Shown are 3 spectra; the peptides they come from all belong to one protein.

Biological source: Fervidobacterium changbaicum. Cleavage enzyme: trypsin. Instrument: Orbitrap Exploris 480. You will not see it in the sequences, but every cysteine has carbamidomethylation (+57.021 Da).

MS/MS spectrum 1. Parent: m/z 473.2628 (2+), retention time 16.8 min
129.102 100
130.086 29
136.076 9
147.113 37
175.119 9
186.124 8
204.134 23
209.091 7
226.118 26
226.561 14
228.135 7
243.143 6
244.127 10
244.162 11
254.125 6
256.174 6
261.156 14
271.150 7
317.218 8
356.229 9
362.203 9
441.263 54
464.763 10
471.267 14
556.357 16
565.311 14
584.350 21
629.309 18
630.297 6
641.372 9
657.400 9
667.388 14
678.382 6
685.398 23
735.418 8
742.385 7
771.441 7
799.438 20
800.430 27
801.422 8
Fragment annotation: 147.113 (y1) | 204.134 (y2) | 317.218 (y3) | 256.174 (b2) | 629.309 (b5) | 742.385 (b6) | 129.102 (y1-H2O) | 130.086 (y1-NH3) | 186.124 (y2-H2O) | 565.311 (b5-CH4SO) | 735.418 (b7-CH4SO) | 441.263 (precursor-CH4SO++)
Proposed peptide: RVPM(ox)ELGK
Confidence: confident
Next best: -

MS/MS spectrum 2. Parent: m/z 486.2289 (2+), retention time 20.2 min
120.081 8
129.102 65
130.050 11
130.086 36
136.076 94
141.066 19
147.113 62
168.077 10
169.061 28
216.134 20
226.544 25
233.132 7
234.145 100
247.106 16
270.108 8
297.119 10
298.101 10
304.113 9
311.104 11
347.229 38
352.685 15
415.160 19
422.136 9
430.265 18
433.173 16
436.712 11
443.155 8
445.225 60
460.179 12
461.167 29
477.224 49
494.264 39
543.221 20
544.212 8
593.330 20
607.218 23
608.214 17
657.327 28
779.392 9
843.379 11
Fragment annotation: 147.113 (y1) | 234.145 (y2) | 347.229 (y3) | 494.264 (y4) | 657.327 (y5) | 129.102 (y1-H2O) | 130.086 (y1-NH3) | 216.134 (y2-H2O) | 430.265 (y4-CH4SO) | 593.330 (y5-CH4SO) | 779.392 (y7-CH4SO) | 168.077 (b2-H2O) | 169.061 (b2-NH3) | 297.119 (b3-H2O) | 298.101 (b3-NH3) | 460.179 (b4-H2O) | 461.167 (b4-NH3) | 607.218 (b5-H2O) | 477.224 (precursor-H2O++) | 311.104 (YM(ox) internal) | 136.076 (Y immonium)
Proposed peptide: QGEYM(ox)ISK
Confidence: confident
Next best: -

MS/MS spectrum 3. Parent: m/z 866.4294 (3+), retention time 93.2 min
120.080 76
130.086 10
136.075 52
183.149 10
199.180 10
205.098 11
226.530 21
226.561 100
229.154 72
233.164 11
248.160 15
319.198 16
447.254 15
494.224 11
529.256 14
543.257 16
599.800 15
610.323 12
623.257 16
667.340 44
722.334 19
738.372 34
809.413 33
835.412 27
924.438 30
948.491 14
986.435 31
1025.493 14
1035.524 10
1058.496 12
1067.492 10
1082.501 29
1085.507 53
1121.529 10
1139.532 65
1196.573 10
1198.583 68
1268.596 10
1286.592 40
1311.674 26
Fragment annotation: 248.160 (y2) | 319.198 (y3) | 447.254 (y4) | 610.323 (y5) | 667.340 (y6) | 738.372 (y7) | 809.413 (y8) | 924.438 (y9) | 1025.493 (y10) | 1082.501 (y11) | 1139.532 (y12) | 1286.592 (y13) | 986.435 (b8) | 1085.507 (b9) | 543.257 (b9++) | 1198.583 (b10) | 599.800 (b10++) | 1311.674 (b11) | 130.086 (y1-NH3) | 1121.529 (y12-H2O) | 1268.596 (y13-H2O) | 1067.492 (b9-H2O) | 205.098 (FG internal) | 623.257 (PHQME internal) | 120.080 (F immonium) | 136.075 (Y immonium)
Proposed peptide: YSIPHQMEVLIFGGTDAAGYQATK
Confidence: confident
Next best: -

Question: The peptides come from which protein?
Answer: M42 family peptidase (CBS1_07220, A0AAE5XCM4).

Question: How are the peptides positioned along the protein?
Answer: QGEYMISK (158-165), RVPMELGK (234-241), YSIPHQMEVLIFGGTDAAGYQATK (269-292).

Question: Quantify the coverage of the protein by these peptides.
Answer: 40 of 334 residues covered (12%).